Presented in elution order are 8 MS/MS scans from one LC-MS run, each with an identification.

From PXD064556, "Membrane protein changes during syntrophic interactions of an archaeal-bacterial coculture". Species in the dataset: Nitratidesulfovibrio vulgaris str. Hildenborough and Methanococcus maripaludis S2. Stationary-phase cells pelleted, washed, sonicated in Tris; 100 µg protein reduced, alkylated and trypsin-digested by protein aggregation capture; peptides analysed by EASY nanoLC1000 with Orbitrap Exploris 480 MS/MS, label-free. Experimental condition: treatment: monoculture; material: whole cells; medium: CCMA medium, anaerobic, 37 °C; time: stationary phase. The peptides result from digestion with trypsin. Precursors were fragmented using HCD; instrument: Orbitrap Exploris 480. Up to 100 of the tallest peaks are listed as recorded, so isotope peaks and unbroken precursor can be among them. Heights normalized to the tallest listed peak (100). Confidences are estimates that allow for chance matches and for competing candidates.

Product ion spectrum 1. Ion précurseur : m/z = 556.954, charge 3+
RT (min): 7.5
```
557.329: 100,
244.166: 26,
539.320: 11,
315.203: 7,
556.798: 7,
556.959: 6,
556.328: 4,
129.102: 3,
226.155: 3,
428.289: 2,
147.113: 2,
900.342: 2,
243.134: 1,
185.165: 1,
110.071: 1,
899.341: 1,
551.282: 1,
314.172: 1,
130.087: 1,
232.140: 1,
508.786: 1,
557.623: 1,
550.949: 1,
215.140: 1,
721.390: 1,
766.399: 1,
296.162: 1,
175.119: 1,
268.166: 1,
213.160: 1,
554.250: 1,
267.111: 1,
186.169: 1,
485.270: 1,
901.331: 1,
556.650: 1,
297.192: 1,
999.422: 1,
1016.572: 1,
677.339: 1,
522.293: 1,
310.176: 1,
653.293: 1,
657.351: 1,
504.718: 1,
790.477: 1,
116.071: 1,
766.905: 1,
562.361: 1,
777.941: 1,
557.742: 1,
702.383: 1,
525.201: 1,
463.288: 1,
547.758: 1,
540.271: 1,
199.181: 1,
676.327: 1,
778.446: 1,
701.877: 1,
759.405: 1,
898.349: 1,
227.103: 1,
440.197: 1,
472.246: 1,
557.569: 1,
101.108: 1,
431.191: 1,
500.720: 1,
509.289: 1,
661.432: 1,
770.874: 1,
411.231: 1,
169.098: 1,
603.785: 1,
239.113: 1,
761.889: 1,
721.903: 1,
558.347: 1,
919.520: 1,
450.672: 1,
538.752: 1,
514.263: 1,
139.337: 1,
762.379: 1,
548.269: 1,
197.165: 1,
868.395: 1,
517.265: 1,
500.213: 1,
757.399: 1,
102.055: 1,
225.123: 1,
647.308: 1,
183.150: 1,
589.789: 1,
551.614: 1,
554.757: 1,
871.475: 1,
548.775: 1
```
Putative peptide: HEEEKPEEVVSTKK (90%)
Elemental formula: C71H117N19O27
Fragment matches:
mz,ion
147.113,y1
463.288,y4
562.361,y5
661.432,y6
790.477,y7
919.520,y8
1016.572,y9
508.786,y9(2+)
701.877,y12(2+)
766.399,y13(2+)
267.111,b2
525.201,b4
653.293,b5
440.197,b7(2+)
504.718,b8(2+)
554.250,b9(2+)
603.785,b10(2+)
647.308,b11(2+)
761.889,b13(2+)
129.102,y1-H2O
130.087,y1-NH3
757.399,y13-H2O(2+)
431.191,b7-H2O(2+)
239.113,a2
550.949,parent-H2O(3+)
551.282,parent-NH3(3+)
556.959,parent(3+)
101.108,immonium K
102.055,immonium E
110.071,immonium H
509.289,y9(2+) 13C
551.614,parent-NH3(3+) 13C
702.383,y12(2+) 13C
766.905,y13(2+) 13C

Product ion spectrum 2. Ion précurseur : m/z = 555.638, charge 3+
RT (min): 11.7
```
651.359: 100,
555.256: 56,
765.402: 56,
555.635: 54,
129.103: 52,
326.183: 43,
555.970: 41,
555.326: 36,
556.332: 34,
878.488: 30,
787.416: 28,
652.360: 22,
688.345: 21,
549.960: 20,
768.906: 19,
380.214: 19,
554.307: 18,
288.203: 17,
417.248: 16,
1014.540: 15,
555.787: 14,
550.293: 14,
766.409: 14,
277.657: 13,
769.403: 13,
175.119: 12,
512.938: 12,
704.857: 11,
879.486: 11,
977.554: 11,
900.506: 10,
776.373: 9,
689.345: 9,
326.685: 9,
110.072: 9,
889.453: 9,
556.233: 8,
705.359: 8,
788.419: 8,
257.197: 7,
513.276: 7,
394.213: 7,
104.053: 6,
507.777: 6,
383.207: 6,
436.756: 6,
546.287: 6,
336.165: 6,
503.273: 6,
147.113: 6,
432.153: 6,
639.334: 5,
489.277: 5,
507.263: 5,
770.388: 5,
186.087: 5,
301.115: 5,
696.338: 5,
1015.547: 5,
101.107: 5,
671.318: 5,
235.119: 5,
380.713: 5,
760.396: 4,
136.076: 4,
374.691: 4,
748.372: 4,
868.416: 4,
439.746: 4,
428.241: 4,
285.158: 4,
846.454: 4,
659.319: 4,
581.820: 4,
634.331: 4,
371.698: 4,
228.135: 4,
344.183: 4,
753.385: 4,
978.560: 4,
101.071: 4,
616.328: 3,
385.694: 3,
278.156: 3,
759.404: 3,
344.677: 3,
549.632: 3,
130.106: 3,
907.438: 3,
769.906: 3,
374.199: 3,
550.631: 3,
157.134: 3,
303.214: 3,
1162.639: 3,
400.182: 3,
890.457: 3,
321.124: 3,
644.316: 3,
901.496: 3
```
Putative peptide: KKMDGQVLNPHEIR (99%)
Elemental formula: C71H121N23O21S
Fragment matches:
mz,ion
175.119,y1
288.203,y2
417.248,y3
277.657,y4(2+)
651.359,y5
326.183,y5(2+)
765.402,y6
383.207,y6(2+)
878.488,y7
439.746,y7(2+)
977.554,y8
489.277,y8(2+)
1162.639,y10
581.820,y10(2+)
639.334,y11(2+)
704.857,y12(2+)
768.906,y13(2+)
512.938,y13(3+)
257.197,b2
129.103,b2(2+)
503.273,b4
688.345,b6
344.677,b6(2+)
787.416,b7
394.213,b7(2+)
900.506,b8
1014.540,b9
507.777,b9(2+)
634.331,y5-NH3
748.372,y6-NH3
374.199,y6-H2O(2+)
374.691,y6-NH3(2+)
696.338,y12-NH3(2+)
760.396,y13-NH3(2+)
671.318,b6-NH3
336.165,b6-NH3(2+)
770.388,b7-NH3
385.694,b7-NH3(2+)
101.107,a1
549.632,parent-H2O(3+)
549.960,parent-NH3(3+)
555.635,parent(3+)
186.087,int GQ
228.135,int QV
235.119,int PH
285.158,int GQV
301.115,int DGQ
400.182,int DGQV
432.153,int MDGQ
101.071,immonium Q
104.053,immonium M
110.072,immonium H
278.156,y4(2+) 13C
326.685,y5(2+) 13C
513.276,y13(3+) 13C
550.293,parent-NH3(3+) 13C
550.631,parent-NH3(3+) 13C2
555.970,parent(3+) 13C
652.360,y5 13C
689.345,b6 13C
705.359,y12(2+) 13C
766.409,y6 13C
769.403,y13(2+) 13C
769.906,y13(2+) 13C2
788.419,b7 13C
879.486,y7 13C
978.560,y8 13C
1015.547,b9 13C

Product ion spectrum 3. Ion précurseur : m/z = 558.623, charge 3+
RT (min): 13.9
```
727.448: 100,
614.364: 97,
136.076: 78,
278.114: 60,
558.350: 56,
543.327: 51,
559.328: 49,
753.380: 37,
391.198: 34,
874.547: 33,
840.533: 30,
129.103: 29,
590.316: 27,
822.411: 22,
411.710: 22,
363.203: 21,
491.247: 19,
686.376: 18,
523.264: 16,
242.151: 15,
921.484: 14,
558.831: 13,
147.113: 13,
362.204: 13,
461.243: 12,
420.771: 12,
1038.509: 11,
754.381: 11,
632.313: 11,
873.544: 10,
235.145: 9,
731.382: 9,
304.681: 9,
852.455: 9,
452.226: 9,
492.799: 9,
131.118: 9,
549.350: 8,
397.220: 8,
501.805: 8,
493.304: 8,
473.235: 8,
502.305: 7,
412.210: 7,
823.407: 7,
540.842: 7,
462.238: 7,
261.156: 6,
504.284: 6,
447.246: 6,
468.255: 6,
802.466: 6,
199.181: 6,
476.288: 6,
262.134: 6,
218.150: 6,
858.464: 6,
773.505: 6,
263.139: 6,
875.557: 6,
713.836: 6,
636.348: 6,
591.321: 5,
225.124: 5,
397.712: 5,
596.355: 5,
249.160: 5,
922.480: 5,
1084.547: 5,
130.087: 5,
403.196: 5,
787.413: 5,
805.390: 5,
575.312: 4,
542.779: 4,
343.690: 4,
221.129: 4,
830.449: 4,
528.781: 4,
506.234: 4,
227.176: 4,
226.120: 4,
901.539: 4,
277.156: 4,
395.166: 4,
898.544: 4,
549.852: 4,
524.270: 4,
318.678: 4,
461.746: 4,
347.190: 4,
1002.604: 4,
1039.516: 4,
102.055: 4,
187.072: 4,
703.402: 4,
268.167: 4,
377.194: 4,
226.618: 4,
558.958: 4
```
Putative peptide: KADHAIGEVYVETNK (99%)
Elemental formula: C73H116N20O25
Fragment matches:
mz,ion
147.113,y1
261.156,y2
362.204,y3
491.247,y4
590.316,y5
753.380,y6
377.194,y6(2+)
852.455,y7
1038.509,y9
452.226,b4
226.618,b4(2+)
523.264,b5
262.134,b5(2+)
636.348,b6
318.678,b6(2+)
347.190,b7(2+)
822.411,b8
411.710,b8(2+)
921.484,b9
461.243,b9(2+)
1084.547,b10
542.779,b10(2+)
129.103,y1-H2O
130.087,y1-NH3
473.235,y4-H2O
506.234,b5-NH3
805.390,b8-NH3
403.196,b8-NH3(2+)
242.151,int AIG
395.166,int ADHA
102.055,immonium E
136.076,immonium Y
412.210,b8(2+) 13C
461.746,b9(2+) 13C
524.270,b5 13C
591.321,y5 13C
754.381,y6 13C
922.480,b9 13C
1039.516,y9 13C

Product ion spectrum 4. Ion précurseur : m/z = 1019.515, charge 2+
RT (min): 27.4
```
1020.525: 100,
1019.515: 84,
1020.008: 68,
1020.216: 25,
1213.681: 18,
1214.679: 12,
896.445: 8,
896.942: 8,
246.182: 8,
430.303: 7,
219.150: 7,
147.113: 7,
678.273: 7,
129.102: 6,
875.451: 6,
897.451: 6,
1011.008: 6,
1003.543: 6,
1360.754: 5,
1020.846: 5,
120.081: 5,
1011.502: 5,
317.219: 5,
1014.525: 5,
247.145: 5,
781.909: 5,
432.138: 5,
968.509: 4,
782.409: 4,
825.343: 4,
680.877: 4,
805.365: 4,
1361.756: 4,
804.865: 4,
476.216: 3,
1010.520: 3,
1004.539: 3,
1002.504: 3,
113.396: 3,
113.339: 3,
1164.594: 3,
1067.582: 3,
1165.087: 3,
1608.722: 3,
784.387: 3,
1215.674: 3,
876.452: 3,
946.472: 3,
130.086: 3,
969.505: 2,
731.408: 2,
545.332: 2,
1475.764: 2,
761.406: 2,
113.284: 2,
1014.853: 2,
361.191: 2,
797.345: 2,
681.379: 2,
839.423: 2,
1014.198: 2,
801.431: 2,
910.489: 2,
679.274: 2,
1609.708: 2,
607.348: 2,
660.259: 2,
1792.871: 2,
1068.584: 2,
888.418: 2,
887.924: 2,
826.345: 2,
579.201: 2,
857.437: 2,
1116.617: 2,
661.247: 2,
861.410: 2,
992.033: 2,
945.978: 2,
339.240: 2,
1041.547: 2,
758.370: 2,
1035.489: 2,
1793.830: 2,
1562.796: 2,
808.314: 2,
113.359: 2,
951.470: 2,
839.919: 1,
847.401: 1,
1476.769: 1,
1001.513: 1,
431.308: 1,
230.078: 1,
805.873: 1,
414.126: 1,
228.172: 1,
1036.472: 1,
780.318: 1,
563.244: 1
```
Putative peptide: FVNDSDFPIKNSEDLAVK (99%)
Elemental formula: C91H140N22O31
Fragment matches:
mz,ion
147.113,y1
246.182,y2
317.219,y3
430.303,y4
545.332,y5
761.406,y7
875.451,y8
1003.543,y9
1116.617,y10
1213.681,y11
607.348,y11(2+)
1360.754,y12
680.877,y12(2+)
1475.764,y13
1562.796,y14
781.909,y14(2+)
839.423,y15(2+)
896.445,y16(2+)
945.978,y17(2+)
247.145,b2
361.191,b3
476.216,b4
563.244,b5
678.273,b6
825.343,b7
1035.489,b9
1608.722,b14
804.865,b14(2+)
861.410,b15(2+)
129.102,y1-H2O
130.086,y1-NH3
228.172,y2-H2O
857.437,y8-H2O
660.259,b6-H2O
661.247,b6-NH3
808.314,b7-NH3
887.924,b16-H2O(2+)
219.150,a2
797.345,a7
1011.008,parent-NH3(2+)
1019.515,parent(2+)
230.078,int ND
339.240,int PIK
432.138,int NDSD
120.081,immonium F
431.308,y4 13C
679.274,b6 13C
681.379,y12(2+) 13C
782.409,y14(2+) 13C
805.365,b14(2+) 13C
805.873,b14(2+) 13C2
826.345,b7 13C
839.919,y15(2+) 13C
876.452,y8 13C
888.418,b16-H2O(2+) 13C
896.942,y16(2+) 13C
897.451,y16(2+) 13C2
946.472,y17(2+) 13C
1004.539,y9 13C
1011.502,parent-NH3(2+) 13C
1020.008,parent(2+) 13C
1214.679,y11 13C
1215.674,y11 13C2
1361.756,y12 13C
1476.769,y13 13C

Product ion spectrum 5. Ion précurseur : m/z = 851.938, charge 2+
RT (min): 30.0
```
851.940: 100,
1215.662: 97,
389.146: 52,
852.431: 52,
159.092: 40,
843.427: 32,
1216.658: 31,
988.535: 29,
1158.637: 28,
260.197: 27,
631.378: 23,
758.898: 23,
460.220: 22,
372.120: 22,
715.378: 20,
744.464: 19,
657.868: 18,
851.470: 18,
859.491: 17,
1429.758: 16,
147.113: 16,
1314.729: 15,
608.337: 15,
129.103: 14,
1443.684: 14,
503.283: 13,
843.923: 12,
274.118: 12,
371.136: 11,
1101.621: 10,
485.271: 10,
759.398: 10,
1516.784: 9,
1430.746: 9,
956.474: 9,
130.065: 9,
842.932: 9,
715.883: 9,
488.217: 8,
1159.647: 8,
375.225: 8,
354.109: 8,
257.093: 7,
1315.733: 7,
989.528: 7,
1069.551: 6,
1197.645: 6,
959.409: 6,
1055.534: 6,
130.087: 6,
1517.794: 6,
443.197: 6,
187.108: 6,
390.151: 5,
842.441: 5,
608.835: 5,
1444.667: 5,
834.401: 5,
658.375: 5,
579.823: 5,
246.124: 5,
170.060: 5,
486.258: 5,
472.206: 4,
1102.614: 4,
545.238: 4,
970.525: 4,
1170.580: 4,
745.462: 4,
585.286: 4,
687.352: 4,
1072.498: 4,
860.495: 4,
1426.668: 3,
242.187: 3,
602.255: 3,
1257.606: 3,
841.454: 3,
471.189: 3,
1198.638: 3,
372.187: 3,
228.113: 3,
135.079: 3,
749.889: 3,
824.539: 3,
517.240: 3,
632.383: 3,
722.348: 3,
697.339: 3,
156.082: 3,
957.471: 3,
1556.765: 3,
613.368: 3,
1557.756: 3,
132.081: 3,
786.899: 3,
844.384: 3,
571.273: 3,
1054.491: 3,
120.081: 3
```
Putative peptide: WSDVGGLEDIKQDLK (99%)
Elemental formula: C75H119N19O26
Fragment matches:
mz,ion
147.113,y1
260.197,y2
375.225,y3
503.283,y4
631.378,y5
744.464,y6
859.491,y7
988.535,y8
1101.621,y9
1158.637,y10
579.823,y10(2+)
1215.662,y11
608.337,y11(2+)
1314.729,y12
657.868,y12(2+)
1429.758,y13
715.378,y13(2+)
1516.784,y14
758.898,y14(2+)
274.118,b2
389.146,b3
488.217,b4
545.238,b5
602.255,b6
844.384,b8
959.409,b9
1072.498,b10
1443.684,b13
722.348,b13(2+)
1556.765,b14
129.103,y1-H2O
130.087,y1-NH3
242.187,y2-H2O
485.271,y4-H2O
486.258,y4-NH3
613.368,y5-H2O
970.525,y8-H2O
1197.645,y11-H2O
749.889,y14-H2O(2+)
371.136,b3-H2O
697.339,b7-H2O
1054.491,b10-H2O
246.124,a2
460.220,a4
517.240,a5
842.932,parent-H2O(2+)
843.427,parent-NH3(2+)
851.940,parent(2+)
372.187,int KQD
159.092,immonium W
390.151,b3 13C
608.835,y11(2+) 13C
632.383,y5 13C
658.375,y12(2+) 13C
715.883,y13(2+) 13C
745.462,y6 13C
759.398,y14(2+) 13C
843.923,parent-NH3(2+) 13C
860.495,y7 13C
1159.647,y10 13C
1198.638,y11-H2O 13C
1216.658,y11 13C
1315.733,y12 13C
1517.794,y14 13C
1557.756,b14 13C

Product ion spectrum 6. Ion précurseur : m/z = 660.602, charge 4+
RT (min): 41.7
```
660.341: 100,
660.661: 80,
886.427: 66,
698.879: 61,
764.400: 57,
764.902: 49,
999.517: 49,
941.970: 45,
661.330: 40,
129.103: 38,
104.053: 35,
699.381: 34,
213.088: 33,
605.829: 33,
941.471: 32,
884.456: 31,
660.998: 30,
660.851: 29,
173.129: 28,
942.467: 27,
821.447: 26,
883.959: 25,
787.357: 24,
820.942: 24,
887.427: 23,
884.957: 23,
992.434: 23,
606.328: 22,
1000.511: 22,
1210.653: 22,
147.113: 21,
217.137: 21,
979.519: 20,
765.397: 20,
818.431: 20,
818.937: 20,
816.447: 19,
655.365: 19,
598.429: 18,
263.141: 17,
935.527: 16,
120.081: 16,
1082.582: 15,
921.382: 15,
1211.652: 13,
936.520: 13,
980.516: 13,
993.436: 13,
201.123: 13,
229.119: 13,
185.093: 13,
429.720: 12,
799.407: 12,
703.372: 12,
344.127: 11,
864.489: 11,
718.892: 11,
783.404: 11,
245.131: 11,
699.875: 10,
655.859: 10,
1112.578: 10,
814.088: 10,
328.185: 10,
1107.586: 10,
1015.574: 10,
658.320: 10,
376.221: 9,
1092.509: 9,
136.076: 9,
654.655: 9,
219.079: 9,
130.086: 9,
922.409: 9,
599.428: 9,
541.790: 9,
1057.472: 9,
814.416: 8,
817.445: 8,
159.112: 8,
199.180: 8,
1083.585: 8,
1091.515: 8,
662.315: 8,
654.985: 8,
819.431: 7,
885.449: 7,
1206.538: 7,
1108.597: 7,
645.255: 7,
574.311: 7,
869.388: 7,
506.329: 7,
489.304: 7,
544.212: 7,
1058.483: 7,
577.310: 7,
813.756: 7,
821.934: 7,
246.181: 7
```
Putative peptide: SLNNDKDVIIMSVGAFADKDLFVK (99%)
Elemental formula: C118H191N29O37S
Fragment matches:
mz,ion
147.113,y1
246.181,y2
506.329,y4
864.489,y7
935.527,y8
1082.582,y9
541.790,y9(2+)
577.310,y10(2+)
1210.653,y11
605.829,y11(2+)
655.365,y12(2+)
698.879,y13(2+)
764.400,y14(2+)
820.942,y15(2+)
813.756,y22(3+)
201.123,b2
787.357,b7
886.427,b8
999.517,b9
1112.578,b10
129.103,y1-H2O
130.086,y1-NH3
376.221,y3-NH3
489.304,y4-NH3
869.388,b8-NH3
173.129,a2
217.137,int IM-CO
219.079,int MS
229.119,int DL
245.131,int IM
328.185,int DVI
104.053,immonium M
120.081,immonium F
606.328,y11(2+) 13C
699.381,y13(2+) 13C
764.902,y14(2+) 13C
765.397,y14(2+) 13C2
814.088,y22(3+) 13C
814.416,y22(3+) 13C2
821.447,y15(2+) 13C
887.427,b8 13C
1083.585,y9 13C
1211.652,y11 13C

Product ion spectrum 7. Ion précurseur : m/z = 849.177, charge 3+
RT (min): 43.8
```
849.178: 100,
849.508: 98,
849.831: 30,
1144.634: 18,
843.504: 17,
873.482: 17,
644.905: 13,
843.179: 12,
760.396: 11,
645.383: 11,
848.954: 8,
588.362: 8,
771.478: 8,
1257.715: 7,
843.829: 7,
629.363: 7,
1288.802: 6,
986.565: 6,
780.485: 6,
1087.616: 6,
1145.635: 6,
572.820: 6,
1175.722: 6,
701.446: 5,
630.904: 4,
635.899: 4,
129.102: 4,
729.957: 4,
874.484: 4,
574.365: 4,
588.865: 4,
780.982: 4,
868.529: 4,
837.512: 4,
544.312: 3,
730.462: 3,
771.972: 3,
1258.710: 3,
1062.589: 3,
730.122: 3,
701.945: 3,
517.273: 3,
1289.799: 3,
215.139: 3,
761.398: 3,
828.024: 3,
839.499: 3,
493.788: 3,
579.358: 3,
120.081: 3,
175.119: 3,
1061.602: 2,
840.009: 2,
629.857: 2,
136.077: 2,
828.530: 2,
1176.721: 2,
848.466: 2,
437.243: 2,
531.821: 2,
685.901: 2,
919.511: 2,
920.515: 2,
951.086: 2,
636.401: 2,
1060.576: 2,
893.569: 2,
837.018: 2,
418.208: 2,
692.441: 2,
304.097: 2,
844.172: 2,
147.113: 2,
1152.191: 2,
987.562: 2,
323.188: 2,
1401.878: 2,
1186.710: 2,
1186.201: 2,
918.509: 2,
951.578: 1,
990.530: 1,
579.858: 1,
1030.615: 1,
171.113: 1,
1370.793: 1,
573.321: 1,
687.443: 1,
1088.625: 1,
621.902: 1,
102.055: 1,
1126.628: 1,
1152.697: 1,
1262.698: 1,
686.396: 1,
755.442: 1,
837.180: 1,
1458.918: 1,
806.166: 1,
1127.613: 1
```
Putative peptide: ELDKLRIPPLILGTILDKVNER (99%)
Elemental formula: C115H201N31O33
Fragment matches:
mz,ion
175.119,y1
418.208,y3
517.273,y4
323.188,y5(2+)
760.396,y6
873.482,y7
437.243,y7(2+)
986.565,y8
493.788,y8(2+)
1087.616,y9
544.312,y9(2+)
1144.634,y10
572.820,y10(2+)
1257.715,y11
629.363,y11(2+)
1370.793,y12
685.901,y12(2+)
839.499,y15(2+)
730.122,y19(3+)
1152.191,y20(2+)
806.166,y21(3+)
755.442,b6
868.529,b7
531.821,b9(2+)
1175.722,b10
588.362,b10(2+)
1288.802,b11
644.905,b11(2+)
1401.878,b12
701.446,b12(2+)
1458.918,b13
729.957,b13(2+)
780.485,b14(2+)
837.018,b15(2+)
893.569,b16(2+)
951.086,b17(2+)
1186.201,b21(2+)
1126.628,y10-H2O
1127.613,y10-NH3
579.358,b10-H2O(2+)
635.899,b11-H2O(2+)
692.441,b12-H2O(2+)
771.478,b14-H2O(2+)
828.024,b15-H2O(2+)
102.055,a1
215.139,a2
843.179,parent-H2O(3+)
849.178,parent(3+)
171.113,int LG
573.321,y10(2+) 13C
579.858,b10-H2O(2+) 13C
588.865,b10(2+) 13C
636.401,b11-H2O(2+) 13C
686.396,y12(2+) 13C
701.945,b12(2+) 13C
730.462,y19(3+) 13C
761.398,y6 13C
780.982,b14(2+) 13C
828.530,b15-H2O(2+) 13C
849.508,parent(3+) 13C
874.484,y7 13C
987.562,y8 13C
1088.625,y9 13C
1145.635,y10 13C
1152.697,y20(2+) 13C
1176.721,b10 13C
1186.710,b21(2+) 13C
1258.710,y11 13C
1289.799,b11 13C

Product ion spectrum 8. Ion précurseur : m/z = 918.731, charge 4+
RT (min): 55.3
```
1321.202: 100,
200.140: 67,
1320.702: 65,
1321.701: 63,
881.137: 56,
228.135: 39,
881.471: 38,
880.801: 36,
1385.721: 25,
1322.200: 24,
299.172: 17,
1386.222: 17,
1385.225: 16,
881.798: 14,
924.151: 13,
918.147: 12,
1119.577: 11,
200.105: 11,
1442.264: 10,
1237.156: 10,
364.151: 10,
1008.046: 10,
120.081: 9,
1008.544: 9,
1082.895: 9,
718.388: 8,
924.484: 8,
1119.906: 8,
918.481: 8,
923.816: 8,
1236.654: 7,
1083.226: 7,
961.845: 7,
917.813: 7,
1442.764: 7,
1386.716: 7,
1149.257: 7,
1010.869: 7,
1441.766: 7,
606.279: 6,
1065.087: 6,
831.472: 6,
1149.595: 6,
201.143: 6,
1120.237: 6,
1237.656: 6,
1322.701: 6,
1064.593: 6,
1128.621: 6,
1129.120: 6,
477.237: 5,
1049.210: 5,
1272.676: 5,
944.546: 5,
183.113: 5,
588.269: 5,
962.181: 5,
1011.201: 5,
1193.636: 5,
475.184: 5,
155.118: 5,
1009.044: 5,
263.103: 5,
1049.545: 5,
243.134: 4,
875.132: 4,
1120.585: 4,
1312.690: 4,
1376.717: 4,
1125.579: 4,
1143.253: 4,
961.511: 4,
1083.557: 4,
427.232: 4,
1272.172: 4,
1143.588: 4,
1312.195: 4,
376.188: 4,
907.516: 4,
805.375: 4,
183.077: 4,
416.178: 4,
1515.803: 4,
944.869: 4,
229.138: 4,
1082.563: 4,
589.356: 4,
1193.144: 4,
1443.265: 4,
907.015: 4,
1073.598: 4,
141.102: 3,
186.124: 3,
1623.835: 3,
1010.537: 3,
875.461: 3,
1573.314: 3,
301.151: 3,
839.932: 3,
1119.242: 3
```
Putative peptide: NIAQTDFLEPASEQLSDIDRELLELIEQSKAR (99%)
Elemental formula: C158H259N43O57
Fragment matches:
mz,ion
718.388,y6
831.472,y7
1073.598,y9
907.015,y15(2+)
1008.046,y17(2+)
1064.593,y18(2+)
1128.621,y19(2+)
1193.144,y20(2+)
1236.654,y21(2+)
1272.172,y22(2+)
1320.702,y23(2+)
880.801,y23(3+)
1385.225,y24(2+)
923.816,y24(3+)
1441.766,y25(2+)
961.511,y25(3+)
1010.537,y26(3+)
1082.563,y28(3+)
228.135,b2
299.172,b3
427.232,b4
1312.195,y23-NH3(2+)
200.140,a2
200.105,int AQ
243.134,int LE
263.103,int DF
301.151,int AQT
364.151,int TDF
376.188,int DFL
416.178,int AQTD
477.237,int TDFL
120.081,immonium F
201.143,a2 13C
229.138,b2 13C
881.137,y23(3+) 13C
881.471,y23(3+) 13C2
907.516,y15(2+) 13C
924.151,y24(3+) 13C
924.484,y24(3+) 13C2
961.845,y25(3+) 13C
962.181,y25(3+) 13C2
1008.544,y17(2+) 13C
1009.044,y17(2+) 13C2
1010.869,y26(3+) 13C
1011.201,y26(3+) 13C2
1065.087,y18(2+) 13C
1082.895,y28(3+) 13C
1083.226,y28(3+) 13C2
1083.557,y28(3+) 13C3
1129.120,y19(2+) 13C
1193.636,y20(2+) 13C
1237.156,y21(2+) 13C
1237.656,y21(2+) 13C2
1272.676,y22(2+) 13C
1312.690,y23-NH3(2+) 13C
1321.202,y23(2+) 13C
1321.701,y23(2+) 13C2
1322.200,y23(2+) 13C3
1385.721,y24(2+) 13C
1386.222,y24(2+) 13C2
1386.716,y24(2+) 13C3
1442.264,y25(2+) 13C
1442.764,y25(2+) 13C2
1443.265,y25(2+) 13C3